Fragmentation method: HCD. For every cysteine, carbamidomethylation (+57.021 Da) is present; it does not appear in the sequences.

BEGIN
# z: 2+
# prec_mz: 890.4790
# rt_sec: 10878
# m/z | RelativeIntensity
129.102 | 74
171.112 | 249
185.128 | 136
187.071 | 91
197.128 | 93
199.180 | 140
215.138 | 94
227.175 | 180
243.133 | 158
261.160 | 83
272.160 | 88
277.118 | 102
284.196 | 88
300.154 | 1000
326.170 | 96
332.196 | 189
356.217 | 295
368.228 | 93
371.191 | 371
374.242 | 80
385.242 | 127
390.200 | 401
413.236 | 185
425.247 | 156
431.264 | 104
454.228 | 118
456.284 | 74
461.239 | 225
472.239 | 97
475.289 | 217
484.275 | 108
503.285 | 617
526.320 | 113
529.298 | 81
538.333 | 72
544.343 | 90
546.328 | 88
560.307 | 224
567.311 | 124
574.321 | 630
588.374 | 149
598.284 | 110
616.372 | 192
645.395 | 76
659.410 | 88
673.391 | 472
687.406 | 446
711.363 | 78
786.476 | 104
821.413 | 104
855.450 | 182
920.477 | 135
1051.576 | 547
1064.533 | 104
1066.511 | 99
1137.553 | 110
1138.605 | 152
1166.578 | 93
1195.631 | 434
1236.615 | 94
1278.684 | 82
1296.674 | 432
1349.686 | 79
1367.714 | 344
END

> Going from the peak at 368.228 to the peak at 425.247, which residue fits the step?
The match is glycine (G): gap 57.019, residue mass 57.021.

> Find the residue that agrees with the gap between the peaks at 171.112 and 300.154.
A difference of 129.042 is observed; it matches glutamate (E), residue mass 129.043.

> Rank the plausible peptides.
IGEIATGSPVSTELGHVL
Chance of being right: 99%

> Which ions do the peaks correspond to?
b2	171.112
a3	272.160
b3	300.154
y3	368.228
internal GEIA	371.191
a4	385.242
b4	413.236
y4	425.247
b5	484.275
y5	538.333
b6-H2O	567.311
b8-H2O	711.363
y8	855.450
y10	1051.576
y11	1138.605
y12	1195.631
y13	1296.674
y14	1367.714